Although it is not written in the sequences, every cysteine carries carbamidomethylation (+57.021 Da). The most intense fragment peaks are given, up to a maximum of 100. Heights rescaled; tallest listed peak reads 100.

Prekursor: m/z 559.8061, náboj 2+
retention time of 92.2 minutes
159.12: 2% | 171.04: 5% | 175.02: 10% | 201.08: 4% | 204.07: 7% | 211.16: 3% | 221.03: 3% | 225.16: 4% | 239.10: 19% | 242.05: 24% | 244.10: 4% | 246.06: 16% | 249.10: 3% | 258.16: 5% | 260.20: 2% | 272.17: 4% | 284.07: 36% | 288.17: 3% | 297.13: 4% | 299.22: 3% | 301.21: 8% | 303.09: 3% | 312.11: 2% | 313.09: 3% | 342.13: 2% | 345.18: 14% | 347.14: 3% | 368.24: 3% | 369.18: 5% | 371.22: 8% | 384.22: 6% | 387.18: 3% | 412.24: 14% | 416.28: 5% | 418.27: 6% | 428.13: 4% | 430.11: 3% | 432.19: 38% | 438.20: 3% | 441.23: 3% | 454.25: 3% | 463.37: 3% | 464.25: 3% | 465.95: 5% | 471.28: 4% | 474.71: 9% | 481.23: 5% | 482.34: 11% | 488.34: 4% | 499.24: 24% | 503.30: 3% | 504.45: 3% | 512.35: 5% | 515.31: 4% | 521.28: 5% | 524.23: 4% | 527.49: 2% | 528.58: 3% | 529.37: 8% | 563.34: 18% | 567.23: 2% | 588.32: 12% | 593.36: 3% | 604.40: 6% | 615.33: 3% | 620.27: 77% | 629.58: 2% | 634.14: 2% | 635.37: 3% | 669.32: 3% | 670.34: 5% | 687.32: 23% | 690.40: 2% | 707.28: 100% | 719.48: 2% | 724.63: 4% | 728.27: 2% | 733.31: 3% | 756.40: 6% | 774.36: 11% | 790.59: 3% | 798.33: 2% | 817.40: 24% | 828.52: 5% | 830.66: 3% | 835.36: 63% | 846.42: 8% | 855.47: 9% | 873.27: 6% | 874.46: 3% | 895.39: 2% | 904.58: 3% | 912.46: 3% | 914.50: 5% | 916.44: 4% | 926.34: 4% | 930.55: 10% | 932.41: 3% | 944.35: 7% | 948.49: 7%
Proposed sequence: GLIQSGMSVAR (confidence 0.99)
Error: +5.6 ppm; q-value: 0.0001; Order not shown by the fragments: G1-L2
Marked peaks:
b2	171.04
y1	175.02
y2	246.06
b3	284.07
y3	345.18
a4	384.22
b4	412.24
y4	432.19
y9++	474.71
b5-H2O	481.23
b5	499.24
y5	563.34
y6	620.27
b7-H2O	669.32
b7	687.32
y7	707.28
b8-H2O	756.40
b8	774.36
y8-H2O	817.40
y8	835.36
b9-H2O	855.47
b10	944.35
y9	948.49

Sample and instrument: Organism of origin: Leishmania donovani. Proteins were subjected to digestion with trypsin. MS/MS acquired on LTQ Orbitrap Velos. Fragment tolerance: 0.5 m/z.